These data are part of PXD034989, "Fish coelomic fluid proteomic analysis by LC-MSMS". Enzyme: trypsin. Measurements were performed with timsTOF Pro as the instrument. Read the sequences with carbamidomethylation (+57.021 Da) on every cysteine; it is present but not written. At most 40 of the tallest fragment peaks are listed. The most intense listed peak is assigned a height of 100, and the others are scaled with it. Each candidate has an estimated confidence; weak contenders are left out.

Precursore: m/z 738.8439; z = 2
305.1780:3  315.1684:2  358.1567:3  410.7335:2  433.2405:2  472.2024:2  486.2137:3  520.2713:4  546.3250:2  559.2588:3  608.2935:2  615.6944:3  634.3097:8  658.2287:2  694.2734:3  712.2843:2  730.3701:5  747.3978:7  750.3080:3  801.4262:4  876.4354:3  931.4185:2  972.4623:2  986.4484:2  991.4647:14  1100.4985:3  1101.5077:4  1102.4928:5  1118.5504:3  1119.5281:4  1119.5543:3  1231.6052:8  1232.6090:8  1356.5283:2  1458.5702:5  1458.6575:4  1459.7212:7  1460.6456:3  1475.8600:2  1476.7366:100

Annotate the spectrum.
y3 = 305.1780, y4 = 433.2405, y5 = 520.2713, y6 = 634.3097, y7 = 747.3978, y8 = 876.4354, y9 = 991.4647, y10 = 1119.5281, y11 = 1232.6090, b3 = 358.1567, b4 = 486.2137, y7-NH3 = 730.3701, y10-H2O = 1101.5077, y10-NH3 = 1102.4928, y11-NH3^2 = 608.2935, b6-H2O = 712.2843, int DEIN = 472.2024

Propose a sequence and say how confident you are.
DELQDEINSQASK [0.99]

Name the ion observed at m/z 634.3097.
The m/z 634.3097 peak is y6, meaning the last 6 residues (NSQASK), charge 1+.

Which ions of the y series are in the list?
y3, y4, y5, y6, y7, y8, y9, y10 and y11.